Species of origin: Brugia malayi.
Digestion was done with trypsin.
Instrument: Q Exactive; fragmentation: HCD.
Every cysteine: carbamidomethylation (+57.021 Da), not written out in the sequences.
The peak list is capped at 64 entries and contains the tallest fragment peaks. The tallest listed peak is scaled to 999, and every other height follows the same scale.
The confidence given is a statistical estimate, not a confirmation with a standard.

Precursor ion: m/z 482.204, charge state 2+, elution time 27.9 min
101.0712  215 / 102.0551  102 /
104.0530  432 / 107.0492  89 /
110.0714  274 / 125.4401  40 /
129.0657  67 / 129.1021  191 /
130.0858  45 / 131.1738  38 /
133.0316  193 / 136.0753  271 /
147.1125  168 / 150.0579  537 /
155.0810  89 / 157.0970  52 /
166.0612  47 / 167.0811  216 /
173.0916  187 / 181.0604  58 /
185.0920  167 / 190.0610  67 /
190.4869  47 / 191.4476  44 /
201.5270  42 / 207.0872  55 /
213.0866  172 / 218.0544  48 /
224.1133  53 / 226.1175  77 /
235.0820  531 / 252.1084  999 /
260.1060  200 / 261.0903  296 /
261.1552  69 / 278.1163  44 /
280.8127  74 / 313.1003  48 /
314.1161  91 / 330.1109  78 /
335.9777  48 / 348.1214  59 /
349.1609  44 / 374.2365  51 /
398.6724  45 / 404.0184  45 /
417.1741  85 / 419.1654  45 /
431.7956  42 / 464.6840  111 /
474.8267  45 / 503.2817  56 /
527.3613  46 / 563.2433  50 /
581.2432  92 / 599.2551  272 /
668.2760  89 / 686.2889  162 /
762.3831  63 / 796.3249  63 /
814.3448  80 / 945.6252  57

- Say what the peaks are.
  252.11 (b2), 150.06 (y1), 235.08 (b2-NH3), 104.05 (imm M), 261.09 (y2-NH3), 110.07 (imm H), 599.26 (b5), 136.08 (imm Y), 167.08 (internal PS-H2O), 101.07 (imm Q), 260.11 (y2-H2O), 185.09 (internal PS), 686.29 (b6), 581.24 (b5-H2O), 668.28 (b6-H2O), 814.34 (b7), 348.12 (y3-NH3), 224.11 (a2), 157.10 (internal PS-CO), 563.24 (internal PSYSQ), 419.17 (b4-NH3), 398.67 (b7-H2O++), 349.16 (b3), 278.12 (y2)

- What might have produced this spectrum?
  NHPSYSQM (confidence 99%)